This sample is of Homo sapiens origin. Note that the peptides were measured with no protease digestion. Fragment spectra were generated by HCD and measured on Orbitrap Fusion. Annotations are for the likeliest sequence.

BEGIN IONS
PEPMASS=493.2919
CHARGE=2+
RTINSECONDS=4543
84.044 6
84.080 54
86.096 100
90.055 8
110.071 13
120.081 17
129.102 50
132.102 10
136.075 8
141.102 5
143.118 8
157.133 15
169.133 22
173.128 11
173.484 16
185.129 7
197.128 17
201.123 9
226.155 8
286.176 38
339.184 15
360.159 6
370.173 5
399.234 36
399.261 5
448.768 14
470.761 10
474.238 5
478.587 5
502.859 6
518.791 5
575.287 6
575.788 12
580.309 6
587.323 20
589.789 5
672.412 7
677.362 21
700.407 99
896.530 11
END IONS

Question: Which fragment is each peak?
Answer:
- imm(K-NH3), 84.080
- imm(L/I), 86.096
- y1, 90.055
- internal PV-CO, 169.133
- internal PV, 197.128
- y3, 286.176
- internal MDL, 360.159
- b7 2+, 399.234
- y4, 399.261
- b8 2+, 448.768
- b4, 474.238
- b5, 587.323
- a6, 672.412
- b6, 700.407
- b8, 896.530

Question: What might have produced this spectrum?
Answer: KVMDLLPVA (confidence 99%)

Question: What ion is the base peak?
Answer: m/z 86.096 represents imm(L/I), namely the immonium ion of leucine or isoleucine.

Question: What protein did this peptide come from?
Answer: Voltage-gated potassium channel subunit beta-3 (KCNAB3, O43448), residues 329 to 337.